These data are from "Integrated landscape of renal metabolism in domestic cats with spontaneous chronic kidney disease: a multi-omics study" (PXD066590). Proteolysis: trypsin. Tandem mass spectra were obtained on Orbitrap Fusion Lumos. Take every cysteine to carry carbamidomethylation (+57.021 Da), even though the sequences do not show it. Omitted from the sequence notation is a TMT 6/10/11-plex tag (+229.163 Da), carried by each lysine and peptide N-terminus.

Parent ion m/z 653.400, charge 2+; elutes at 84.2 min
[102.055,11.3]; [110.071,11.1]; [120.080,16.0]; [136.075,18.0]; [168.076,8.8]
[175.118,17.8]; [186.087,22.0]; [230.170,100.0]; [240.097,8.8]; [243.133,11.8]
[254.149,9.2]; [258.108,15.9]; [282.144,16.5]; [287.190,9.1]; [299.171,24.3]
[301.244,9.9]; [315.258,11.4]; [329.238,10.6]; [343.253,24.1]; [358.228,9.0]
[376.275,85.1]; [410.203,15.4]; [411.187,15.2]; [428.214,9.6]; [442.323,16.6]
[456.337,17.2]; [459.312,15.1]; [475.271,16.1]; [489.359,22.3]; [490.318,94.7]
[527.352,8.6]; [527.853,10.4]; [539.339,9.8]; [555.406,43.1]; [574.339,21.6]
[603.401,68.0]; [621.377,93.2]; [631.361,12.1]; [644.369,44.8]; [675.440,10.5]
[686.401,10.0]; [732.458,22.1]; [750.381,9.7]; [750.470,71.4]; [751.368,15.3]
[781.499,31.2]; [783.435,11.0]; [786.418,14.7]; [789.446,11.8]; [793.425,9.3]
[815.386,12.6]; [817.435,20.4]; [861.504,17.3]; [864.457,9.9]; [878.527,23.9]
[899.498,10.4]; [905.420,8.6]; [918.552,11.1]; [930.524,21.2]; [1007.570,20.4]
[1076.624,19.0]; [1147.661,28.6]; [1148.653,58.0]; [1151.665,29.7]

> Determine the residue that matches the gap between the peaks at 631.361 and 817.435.
The observed gap, 186.074, agrees with the residue mass of tryptophan (W), 186.079.

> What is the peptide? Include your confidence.
GTSVGWLK
Posterior probability: 99%

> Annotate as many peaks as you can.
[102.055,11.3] unknown; [110.071,11.1] unknown; [120.080,16.0] unknown; [136.075,18.0] unknown; [168.076,8.8] unknown
[175.118,17.8] unknown; [186.087,22.0] unknown; [230.170,100.0] tag ion; [240.097,8.8] unknown; [243.133,11.8] unknown
[254.149,9.2] unknown; [258.108,15.9] unknown; [282.144,16.5] unknown; [287.190,9.1] b1; [299.171,24.3] unknown
[301.244,9.9] unknown; [315.258,11.4] unknown; [329.238,10.6] unknown; [343.253,24.1] unknown; [358.228,9.0] unknown
[376.275,85.1] y1; [410.203,15.4] unknown; [411.187,15.2] unknown; [428.214,9.6] unknown; [442.323,16.6] unknown
[456.337,17.2] unknown; [459.312,15.1] unknown; [475.271,16.1] b3; [489.359,22.3] y2; [490.318,94.7] unknown
[527.352,8.6] unknown; [527.853,10.4] unknown; [539.339,9.8] unknown; [555.406,43.1] unknown; [574.339,21.6] b4
[603.401,68.0] unknown; [621.377,93.2] unknown; [631.361,12.1] b5; [644.369,44.8] unknown; [675.440,10.5] y3
[686.401,10.0] unknown; [732.458,22.1] y4; [750.381,9.7] unknown; [750.470,71.4] unknown; [751.368,15.3] unknown
[781.499,31.2] unknown; [783.435,11.0] unknown; [786.418,14.7] unknown; [789.446,11.8] a6; [793.425,9.3] unknown
[815.386,12.6] unknown; [817.435,20.4] b6; [861.504,17.3] unknown; [864.457,9.9] unknown; [878.527,23.9] unknown
[899.498,10.4] unknown; [905.420,8.6] unknown; [918.552,11.1] y6; [930.524,21.2] b7; [1007.570,20.4] unknown
[1076.624,19.0] unknown; [1147.661,28.6] unknown; [1148.653,58.0] unknown; [1151.665,29.7] unknown

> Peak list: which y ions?
y1, y2, y3, y4 and y6.